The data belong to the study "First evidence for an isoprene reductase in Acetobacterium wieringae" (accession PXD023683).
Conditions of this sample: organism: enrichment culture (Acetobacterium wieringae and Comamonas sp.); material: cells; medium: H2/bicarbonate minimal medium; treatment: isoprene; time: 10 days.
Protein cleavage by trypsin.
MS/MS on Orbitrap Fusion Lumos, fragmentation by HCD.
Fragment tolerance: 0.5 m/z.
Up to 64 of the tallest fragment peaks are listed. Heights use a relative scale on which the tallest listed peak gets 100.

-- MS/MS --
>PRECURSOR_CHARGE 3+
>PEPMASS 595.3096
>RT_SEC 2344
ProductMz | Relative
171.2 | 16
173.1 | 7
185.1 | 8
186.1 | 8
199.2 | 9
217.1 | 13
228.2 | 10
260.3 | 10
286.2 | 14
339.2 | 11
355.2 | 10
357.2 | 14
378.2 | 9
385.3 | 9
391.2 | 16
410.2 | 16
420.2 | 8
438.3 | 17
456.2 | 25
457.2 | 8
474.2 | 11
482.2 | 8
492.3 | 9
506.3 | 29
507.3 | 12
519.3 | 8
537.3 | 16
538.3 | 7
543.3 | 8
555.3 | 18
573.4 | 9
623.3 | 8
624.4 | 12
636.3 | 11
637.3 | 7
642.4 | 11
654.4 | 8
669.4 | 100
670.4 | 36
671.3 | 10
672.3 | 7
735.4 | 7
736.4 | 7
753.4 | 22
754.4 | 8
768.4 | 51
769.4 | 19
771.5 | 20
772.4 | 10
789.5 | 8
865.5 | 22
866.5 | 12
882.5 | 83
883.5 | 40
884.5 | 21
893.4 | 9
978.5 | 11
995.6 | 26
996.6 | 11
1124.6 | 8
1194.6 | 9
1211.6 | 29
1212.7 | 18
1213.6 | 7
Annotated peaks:
| m/z | ion |
|---|---|
| 669.4 | y5 |
| 882.5 | y7 |
| 768.4 | y6 |
| 883.5 | y7 M+1 |
| 670.4 | y5 M+1 |
| 506.3 | y4 |
| 1211.6 | y10 |
| 995.6 | y8 |
| 456.2 | b5-18 |
| 865.5 | y7-17 |
| 771.5 | b8-18 |
| 769.4 | y6 M+1 |
| 1212.7 | y10 M+1 |
| 555.3 | b6-18 |
| 391.2 | y3 |
| 171.2 | b2 |
| 507.3 | y4 M+1 |
| 866.5 | y7-17 M+1 |
| 996.6 | y8 M+1 |
| 642.4 | b7-18 |
| 474.2 | b5 |
| 978.5 | y8-17 |
| 355.2 | b4-18 |
| 772.4 | b8-18 M+1 |
| 260.3 | y2 |
| 573.4 | b6 |
| 1194.6 | y10-17 |
| 457.2 | b5-18 M+1 |
| 1124.6 | y9 |
| 789.5 | b8 |
Top candidate: VATTTVSELNVYDMLK
Estimated confidence: confident
PTMs: none; Chemical formula: C78H130N18O27S; Monoisotopic mass: 1782.9074 Da; Precursor mass error: -0.2 ppm; Matched intensity: 66%; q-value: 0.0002